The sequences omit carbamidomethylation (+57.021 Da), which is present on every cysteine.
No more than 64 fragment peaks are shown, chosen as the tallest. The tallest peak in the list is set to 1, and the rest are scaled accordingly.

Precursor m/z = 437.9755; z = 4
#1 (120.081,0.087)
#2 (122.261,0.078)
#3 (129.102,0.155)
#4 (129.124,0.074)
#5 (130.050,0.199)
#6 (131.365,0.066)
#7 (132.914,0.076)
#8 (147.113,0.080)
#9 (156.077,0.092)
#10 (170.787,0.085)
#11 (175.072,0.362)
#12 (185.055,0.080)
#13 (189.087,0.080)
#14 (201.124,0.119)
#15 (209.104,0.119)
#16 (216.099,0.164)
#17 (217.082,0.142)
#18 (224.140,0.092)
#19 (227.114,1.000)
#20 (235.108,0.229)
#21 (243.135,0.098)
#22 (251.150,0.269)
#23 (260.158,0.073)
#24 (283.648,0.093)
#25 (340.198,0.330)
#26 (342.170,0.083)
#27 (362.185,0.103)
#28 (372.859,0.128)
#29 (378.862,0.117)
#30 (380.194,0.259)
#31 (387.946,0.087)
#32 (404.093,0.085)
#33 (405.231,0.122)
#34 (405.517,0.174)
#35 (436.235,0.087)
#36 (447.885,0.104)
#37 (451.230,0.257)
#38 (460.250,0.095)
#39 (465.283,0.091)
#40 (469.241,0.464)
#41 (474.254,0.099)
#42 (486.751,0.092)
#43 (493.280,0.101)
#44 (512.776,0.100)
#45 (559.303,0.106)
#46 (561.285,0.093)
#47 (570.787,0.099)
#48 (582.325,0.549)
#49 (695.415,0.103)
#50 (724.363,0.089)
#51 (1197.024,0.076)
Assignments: {"227.114": "y2 +HA", "340.198": "y3 +L", "469.241": "y4 +E", "582.325": "y5 +L", "695.415": "y6 +I", "209.104": "y2-H2O", "451.230": "y4-H2O", "185.055": "b2-H2O", "175.072": "a2", "362.185": "internal-LHE-H2O", "380.194": "internal-LHE", "493.280": "internal-LELH"}
Best candidate: DSQLHEKSEILELHA
Confidence: 90%
Also possible: n/a
Formula: C75H121N21O27
Error: -0.7 ppm
Protein: Venom dipeptidyl peptidase 4 (LOC113501552, A0A7E5WD01)
Location: 305-319
Protein's organism: Trichoplusia ni
Observed mass: 1747.873 Da
Residues whose order the peaks leave open: D1-E9, H14-A15

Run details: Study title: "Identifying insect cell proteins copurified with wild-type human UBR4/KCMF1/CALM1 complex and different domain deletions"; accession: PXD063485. The biological material was derived from Trichoplusia ni. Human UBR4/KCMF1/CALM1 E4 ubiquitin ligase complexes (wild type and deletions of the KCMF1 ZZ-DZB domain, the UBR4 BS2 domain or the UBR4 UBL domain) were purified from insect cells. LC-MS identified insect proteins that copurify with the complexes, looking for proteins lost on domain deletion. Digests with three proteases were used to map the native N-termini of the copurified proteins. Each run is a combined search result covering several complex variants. Sample details: strain: High Five cells; material: purified recombinant human UBR4/KCMF1/CALM1 complex with copurified insect proteins; extract: HisTrap affinity and size-exclusion purification. Digestion protease: Asp-N. Fragment spectra were generated by HCD and measured on Orbitrap Exploris 480.